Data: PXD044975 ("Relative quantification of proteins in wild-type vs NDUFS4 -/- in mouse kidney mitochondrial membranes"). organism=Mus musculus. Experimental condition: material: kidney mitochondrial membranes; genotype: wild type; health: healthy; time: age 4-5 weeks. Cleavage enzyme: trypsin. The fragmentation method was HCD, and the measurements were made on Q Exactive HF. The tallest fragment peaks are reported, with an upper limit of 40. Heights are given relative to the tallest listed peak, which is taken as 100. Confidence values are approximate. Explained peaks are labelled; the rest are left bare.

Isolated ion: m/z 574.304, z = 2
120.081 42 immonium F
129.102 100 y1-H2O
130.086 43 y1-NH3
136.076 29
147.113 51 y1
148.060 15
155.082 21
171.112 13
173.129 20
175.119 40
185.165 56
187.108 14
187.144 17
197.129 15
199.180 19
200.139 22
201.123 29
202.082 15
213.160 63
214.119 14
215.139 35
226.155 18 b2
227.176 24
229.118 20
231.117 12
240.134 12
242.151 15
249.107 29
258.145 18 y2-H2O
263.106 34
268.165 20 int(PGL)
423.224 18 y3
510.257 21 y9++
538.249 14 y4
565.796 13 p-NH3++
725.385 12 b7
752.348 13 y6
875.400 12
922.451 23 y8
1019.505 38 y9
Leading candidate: KPGLVDDFEK, 99%
Formula: C52H82N12O17
Explained intensity: 43%
Backbone bonds with an ion: 6 of 9
Species: Mus musculus
Observed mass: 1146.593 Da
Cleavage: one end was not made by the enzyme
Residues whose order the peaks leave open: G3-L4, V5-D6, F8-E9